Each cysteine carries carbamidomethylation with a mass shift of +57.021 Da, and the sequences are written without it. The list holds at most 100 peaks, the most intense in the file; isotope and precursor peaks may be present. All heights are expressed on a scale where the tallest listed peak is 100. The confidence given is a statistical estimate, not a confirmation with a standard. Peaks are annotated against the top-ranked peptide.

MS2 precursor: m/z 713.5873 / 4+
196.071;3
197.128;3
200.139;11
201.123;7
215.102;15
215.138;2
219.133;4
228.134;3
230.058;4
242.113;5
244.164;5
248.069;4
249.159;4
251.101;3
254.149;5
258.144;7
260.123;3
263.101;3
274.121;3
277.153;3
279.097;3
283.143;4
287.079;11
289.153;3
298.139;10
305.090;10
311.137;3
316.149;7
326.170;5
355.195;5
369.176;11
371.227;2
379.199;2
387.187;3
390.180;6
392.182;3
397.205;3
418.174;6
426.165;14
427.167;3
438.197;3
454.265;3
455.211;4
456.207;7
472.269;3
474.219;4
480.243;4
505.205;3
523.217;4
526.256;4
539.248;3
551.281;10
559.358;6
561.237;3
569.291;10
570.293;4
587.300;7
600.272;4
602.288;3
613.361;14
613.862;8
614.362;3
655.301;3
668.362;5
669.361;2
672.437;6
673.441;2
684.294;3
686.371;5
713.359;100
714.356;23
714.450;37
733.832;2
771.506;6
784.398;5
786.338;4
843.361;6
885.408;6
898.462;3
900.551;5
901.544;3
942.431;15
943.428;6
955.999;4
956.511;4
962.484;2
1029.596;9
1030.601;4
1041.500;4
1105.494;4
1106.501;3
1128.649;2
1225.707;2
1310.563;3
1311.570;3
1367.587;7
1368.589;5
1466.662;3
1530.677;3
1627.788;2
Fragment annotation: 219.13 -> y(2) | 523.22 -> y(5) | 215.10 -> b(2) | 316.15 -> b(3) | 387.19 -> b(4) | 474.22 -> b(5) | 587.30 -> b(6) | 686.37 -> b(7) | 1627.79 -> b(17) | 201.12 -> y(2)-H2O | 258.14 -> y(3)-H2O | 505.21 -> y(5)-H2O | 298.14 -> b(3)-H2O | 369.18 -> b(4)-H2O | 456.21 -> b(5)-H2O | 569.29 -> b(6)-H2O | 668.36 -> b(7)-H2O | 242.11 -> internal TAS-H2O | 254.15 -> internal VGP | 260.12 -> internal TAS | 287.08 -> internal CSG-H2O | 305.09 -> internal CSG | 371.23 -> internal ASLV | 392.18 -> internal DYI | 418.17 -> internal ICSG | 426.17 -> internal YFD | 539.25 -> internal FDYI | 427.17 -> internal YFD isotope | 570.29 -> b(6)-H2O isotope | 669.36 -> b(7)-H2O isotope
Top hit: DVTASLVGPDAGKEMGVYFDYICSGLS 0.90
Molecular formula: C125H191N29O43S2 | Theoretical neutral mass: 2850.3092 Da | Cleavages seen: 9 of 26 | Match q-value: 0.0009 | Residues whose order the peaks leave open: D1-V2, G8-V17, Y18-I22, C23-G25, L26-S27

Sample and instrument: Origin (species): Phormidium sp. OSCR. The sample: material: cell pellet; treatment: 13C-bicarbonate (2% 13C); setting: stirred photobioreactor, 16:8 h light:dark. Digestion protease: trypsin. Spectra were recorded on Q Exactive using HCD fragmentation.